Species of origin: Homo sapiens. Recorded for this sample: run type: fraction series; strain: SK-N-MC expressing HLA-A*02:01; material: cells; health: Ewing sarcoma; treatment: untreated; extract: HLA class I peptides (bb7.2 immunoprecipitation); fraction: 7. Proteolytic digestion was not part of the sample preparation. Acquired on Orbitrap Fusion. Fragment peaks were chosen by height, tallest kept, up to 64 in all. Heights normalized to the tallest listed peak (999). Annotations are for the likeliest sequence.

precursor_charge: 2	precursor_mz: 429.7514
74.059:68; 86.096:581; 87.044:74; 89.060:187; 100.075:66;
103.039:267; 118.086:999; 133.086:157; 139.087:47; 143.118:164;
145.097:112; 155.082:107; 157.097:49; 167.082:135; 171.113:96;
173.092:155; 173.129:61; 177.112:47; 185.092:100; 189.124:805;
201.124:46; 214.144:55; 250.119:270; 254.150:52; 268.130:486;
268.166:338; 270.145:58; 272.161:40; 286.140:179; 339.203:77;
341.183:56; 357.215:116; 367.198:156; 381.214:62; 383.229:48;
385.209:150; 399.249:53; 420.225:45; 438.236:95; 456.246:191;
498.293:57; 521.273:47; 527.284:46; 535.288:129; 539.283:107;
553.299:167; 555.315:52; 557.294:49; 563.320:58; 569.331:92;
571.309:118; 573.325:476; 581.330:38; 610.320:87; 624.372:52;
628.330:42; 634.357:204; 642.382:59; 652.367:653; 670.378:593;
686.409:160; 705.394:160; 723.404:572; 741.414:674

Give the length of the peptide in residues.
It contains 9 residues.

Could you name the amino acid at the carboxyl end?
Valine, i.e. V.

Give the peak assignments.
- y1 +V, 118.086
- y2 +A, 189.124
- y6, 573.325
- y7 +L, 686.409
- b2 +AT, 173.092
- b4 +LP, 383.229
- b6 +ST, 571.309
- b7 +V, 670.378
- b8 +A, 741.414
- y1-H2O, 100.075
- y2-H2O, 171.113
- y6-H2O, 555.315
- b2-H2O, 155.082
- b3-H2O, 268.166
- b6-H2O, 553.299
- b7-H2O, 652.367
- b8-H2O, 723.404
- a2, 145.097
- a7, 642.382
- internal PS-CO, 157.097
- internal PS-H2O, 167.082
- internal TV-CO, 173.129
- internal PS, 185.092
- internal TV, 201.124
- internal TVA-H2O, 254.150
- internal PST-H2O, 268.130
- internal TVA, 272.161
- internal PST, 286.140
- internal PSTV, 385.209
- internal PSTVA, 456.246
- immonium T, 74.059
- immonium L/I, 86.096

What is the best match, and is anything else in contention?
ATLPSTVAV (0.99)

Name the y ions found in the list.
y1, y2, y6 and y7.

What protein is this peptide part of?
Nuclear pore complex protein Nup214 (NUP214, P35658), residues 187 to 195.